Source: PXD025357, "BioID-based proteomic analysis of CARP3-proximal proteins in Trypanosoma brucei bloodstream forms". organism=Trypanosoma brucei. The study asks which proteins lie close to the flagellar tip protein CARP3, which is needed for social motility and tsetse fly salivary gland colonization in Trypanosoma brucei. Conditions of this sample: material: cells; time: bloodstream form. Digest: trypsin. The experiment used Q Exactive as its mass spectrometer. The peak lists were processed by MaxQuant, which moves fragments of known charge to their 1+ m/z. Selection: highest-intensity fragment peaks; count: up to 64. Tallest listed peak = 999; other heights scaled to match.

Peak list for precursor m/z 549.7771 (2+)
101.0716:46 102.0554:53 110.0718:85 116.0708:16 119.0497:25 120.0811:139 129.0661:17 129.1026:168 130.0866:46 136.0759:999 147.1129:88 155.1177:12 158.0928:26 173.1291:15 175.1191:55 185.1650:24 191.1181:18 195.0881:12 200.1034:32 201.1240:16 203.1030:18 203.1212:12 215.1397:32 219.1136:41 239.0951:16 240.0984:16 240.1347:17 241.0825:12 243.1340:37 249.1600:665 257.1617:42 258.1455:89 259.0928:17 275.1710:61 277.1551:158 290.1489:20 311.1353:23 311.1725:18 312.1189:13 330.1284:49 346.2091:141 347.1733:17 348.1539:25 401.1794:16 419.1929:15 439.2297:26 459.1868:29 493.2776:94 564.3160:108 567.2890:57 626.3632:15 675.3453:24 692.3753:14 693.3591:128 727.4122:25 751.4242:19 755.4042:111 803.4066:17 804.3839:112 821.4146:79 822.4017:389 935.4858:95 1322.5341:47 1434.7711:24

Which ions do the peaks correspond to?
147.11 y1+ +K, 275.17 y2+ +Q, 346.21 y3+ +A, 493.28 y4+ +F, 564.32 y5+ +A, 693.36 y6+ +Q[Deamidated], 822.40 y7+ +E, 935.49 y8+ +L, 277.16 b2+ +YL, 129.10 y1-H2O+, 130.09 y1-NH3+, 257.16 y2-H2O+, 258.15 y2-NH3+, 804.38 y7-H2O+, 249.16 a2+, 191.12 int. AF-CO, 200.10 int. AQ, 215.14 int. LE-CO, 219.11 int. AF, 241.08 int. EQ[Deamidated]-H2O, 243.13 int. LE, 259.09 int. EQ[Deamidated], 290.15 int. AFA, 312.12 int. EQ[Deamidated]A-H2O, 330.13 int. EQ[Deamidated]A, 347.17 int. FAQ, 348.15 int. Q[Deamidated]AF, 419.19 int. Q[Deamidated]AFA, 101.07 immonium Q, 102.06 immonium E, 120.08 immonium F, 136.08 immonium Y

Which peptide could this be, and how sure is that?
YLEQ[Deamidated]AFAQK 99%

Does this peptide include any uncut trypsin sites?
No missed cleavages.

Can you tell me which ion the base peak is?
At m/z 136.0759: immonium Y, corresponding to the immonium ion of tyrosine.